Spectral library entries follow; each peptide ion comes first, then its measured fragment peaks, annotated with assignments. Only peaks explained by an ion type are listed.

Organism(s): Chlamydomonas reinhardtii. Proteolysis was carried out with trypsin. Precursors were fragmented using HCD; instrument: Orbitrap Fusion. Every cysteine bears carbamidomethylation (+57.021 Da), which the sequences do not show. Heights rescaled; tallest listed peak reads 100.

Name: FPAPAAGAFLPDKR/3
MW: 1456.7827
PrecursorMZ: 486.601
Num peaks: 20
120.081 70 immonium F
175.119 28 y_1
217.133 19 a_2
240.134 14 int APA
245.128 26 b_2
258.150 18 y_4^2+
303.214 97 y_2
368.192 20 int PAAGA
381.549 34 y_11^3+
381.883 36 y_11^3+ iso1
437.578 22 y_13^3+
515.261 14 int PAAGAF
515.294 100 y_4
571.819 66 y_11^2+
612.315 17 b_7
628.377 23 y_5
683.350 38 b_8
775.444 20 y_6
830.419 21 b_9
903.506 20 y_8
Reliability: 99%

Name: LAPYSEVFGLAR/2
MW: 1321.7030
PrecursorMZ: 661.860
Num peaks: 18
136.076 5 immonium Y
157.133 6 a_2
175.119 5 y_1
185.128 5 b_2
233.128 54 int PY-CO
261.123 17 int PY
316.149 5 int SEV
348.155 9 int PYS
416.261 13 y_4
477.197 6 int PYSE
560.792 6 y_10-H2O^2+
563.329 25 y_5
569.798 100 y_10^2+
605.317 5 y_11^2+
791.441 14 y_7
878.472 78 y_8
1041.535 38 y_9
1138.586 25 y_10
Reliability: 99%